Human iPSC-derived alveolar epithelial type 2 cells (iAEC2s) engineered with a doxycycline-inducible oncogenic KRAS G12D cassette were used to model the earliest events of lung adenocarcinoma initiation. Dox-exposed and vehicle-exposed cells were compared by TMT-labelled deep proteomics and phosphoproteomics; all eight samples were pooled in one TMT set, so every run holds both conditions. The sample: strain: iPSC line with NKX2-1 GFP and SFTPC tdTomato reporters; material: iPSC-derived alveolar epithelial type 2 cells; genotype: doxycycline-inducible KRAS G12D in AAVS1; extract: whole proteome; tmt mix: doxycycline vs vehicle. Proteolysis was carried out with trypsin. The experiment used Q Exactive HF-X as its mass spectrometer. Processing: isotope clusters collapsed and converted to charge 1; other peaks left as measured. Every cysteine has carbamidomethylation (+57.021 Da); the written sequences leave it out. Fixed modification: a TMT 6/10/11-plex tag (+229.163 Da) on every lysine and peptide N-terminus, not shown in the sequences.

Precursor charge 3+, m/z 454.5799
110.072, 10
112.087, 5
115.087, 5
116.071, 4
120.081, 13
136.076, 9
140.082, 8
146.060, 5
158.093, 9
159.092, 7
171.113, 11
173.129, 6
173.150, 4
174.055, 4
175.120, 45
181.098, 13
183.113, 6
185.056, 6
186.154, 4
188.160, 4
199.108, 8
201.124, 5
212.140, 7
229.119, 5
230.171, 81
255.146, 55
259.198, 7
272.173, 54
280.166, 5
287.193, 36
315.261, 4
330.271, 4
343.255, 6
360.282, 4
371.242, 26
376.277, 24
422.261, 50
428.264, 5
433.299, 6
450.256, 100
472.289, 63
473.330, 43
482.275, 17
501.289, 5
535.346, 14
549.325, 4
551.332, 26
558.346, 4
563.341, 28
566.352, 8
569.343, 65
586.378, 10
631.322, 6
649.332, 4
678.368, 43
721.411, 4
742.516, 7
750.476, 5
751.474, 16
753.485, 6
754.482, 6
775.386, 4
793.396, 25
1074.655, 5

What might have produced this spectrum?
GYLDDPTVPR
Confidence: confident

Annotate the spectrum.
450.26 is b2; 230.17 is intact tag; 569.34 is y5; 472.29 is y4; 255.15 is y2-NH3; 272.17 is y2; 422.26 is a2; 175.12 is y1; 678.37 is b4; 287.19 is b1; 563.34 is b3; 551.33 is y5-H2O; 371.24 is y3; 793.40 is b5; 535.35 is a3; 181.10 is int. PT-H2O; 171.11 is int. PT-CO; 136.08 is immonium Y; 158.09 is y1-NH3; 199.11 is int. PT; 259.20 is a1; 183.11 is int. TV-H2O; 173.13 is int. TV-CO; 112.09 is immonium R-NH3; 201.12 is int. TV; 229.12 is int. LD; 775.39 is b5-H2O

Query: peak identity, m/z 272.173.
The ion observed at m/z 272.173 is y2. It represents the last 2 residues (PR), charge 1+.